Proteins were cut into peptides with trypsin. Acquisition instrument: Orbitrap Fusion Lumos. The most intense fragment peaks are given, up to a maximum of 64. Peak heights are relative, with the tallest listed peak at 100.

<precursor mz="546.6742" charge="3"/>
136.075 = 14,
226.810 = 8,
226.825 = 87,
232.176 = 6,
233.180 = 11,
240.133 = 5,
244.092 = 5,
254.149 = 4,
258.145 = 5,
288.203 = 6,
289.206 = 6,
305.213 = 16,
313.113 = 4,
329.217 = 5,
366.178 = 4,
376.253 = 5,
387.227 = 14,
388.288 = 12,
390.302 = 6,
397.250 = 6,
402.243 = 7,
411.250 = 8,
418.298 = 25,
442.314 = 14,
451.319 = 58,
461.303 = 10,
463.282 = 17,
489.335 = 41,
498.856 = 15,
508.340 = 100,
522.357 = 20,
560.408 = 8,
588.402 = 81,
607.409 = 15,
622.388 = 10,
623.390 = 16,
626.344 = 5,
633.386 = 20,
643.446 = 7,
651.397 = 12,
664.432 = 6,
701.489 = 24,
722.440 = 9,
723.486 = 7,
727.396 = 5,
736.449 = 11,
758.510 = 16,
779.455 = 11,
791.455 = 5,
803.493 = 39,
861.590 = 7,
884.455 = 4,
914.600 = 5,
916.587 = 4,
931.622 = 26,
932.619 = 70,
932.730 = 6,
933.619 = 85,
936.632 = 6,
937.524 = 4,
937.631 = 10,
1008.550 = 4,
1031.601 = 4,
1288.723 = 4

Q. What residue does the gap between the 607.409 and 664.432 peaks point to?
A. The peaks are 57.023 apart, matching glycine (G) with residue mass 57.021.

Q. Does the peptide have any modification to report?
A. Yes, list a TMTpro tag on the N-terminus, deamidation on N7 and a TMTpro tag on K11.

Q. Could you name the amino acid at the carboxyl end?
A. Lysine, K.

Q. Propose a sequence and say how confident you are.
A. {"[+304.2071]-LAVLGTN[+0.9840]GVGK[+304.2071]": "99%"}

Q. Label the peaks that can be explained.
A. 451.319 y1; 508.340 y2; 607.409 y3; 664.432 y4; 779.455 y5; 937.524 y7; 418.298 b1; 489.335 b2; 588.402 b3; 701.489 b4; 758.510 b5; 1031.601 b8; 390.302 a1; 560.408 a3; 305.213 cleaved tag